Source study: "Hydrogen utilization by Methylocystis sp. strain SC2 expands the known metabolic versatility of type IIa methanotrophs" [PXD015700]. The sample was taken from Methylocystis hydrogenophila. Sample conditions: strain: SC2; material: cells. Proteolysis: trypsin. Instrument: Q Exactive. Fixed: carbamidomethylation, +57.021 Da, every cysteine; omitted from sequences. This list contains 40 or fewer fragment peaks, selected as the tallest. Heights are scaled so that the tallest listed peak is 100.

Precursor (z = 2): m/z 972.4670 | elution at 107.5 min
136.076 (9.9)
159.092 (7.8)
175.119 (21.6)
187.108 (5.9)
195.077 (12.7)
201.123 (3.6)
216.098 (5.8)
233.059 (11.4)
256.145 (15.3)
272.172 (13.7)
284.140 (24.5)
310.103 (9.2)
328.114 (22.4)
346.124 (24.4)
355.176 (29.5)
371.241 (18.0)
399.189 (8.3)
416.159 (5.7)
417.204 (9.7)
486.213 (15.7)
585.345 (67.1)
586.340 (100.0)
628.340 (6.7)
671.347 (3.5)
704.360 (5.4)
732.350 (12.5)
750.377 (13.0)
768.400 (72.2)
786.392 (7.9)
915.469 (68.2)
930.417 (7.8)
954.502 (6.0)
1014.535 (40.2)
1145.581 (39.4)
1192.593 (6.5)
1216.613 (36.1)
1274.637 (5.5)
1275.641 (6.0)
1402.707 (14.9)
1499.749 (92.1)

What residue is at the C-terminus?
R, arginine.

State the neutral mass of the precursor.
1942.919 Da, the result of (m/z minus 1.00728) times 2.

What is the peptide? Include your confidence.
ETDVPWAMVFPGAGDVPR, confident

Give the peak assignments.
175.119,y1
272.172,y2
371.241,y3
671.347,y7
768.400,y8
915.469,y9
1014.535,y10
1145.581,y11
1216.613,y12
1499.749,y14
750.377,y14++
346.124,b3
328.114,b3-H2O
256.145,PW-CO internal
284.140,PW internal
355.176,PWA internal
732.350,PWAMVF internal
159.092,immonium W

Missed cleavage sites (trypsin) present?
Count: 0.

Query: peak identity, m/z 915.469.
m/z 915.469, ion y9, the last 9 residues (FPGAGDVPR), charge 1+.

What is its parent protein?
Phosphatidylglycerol--prolipoprotein diacylglyceryl transferase (lgt, A0A3G8M779, Methylocystis rosea), residues 162 to 179.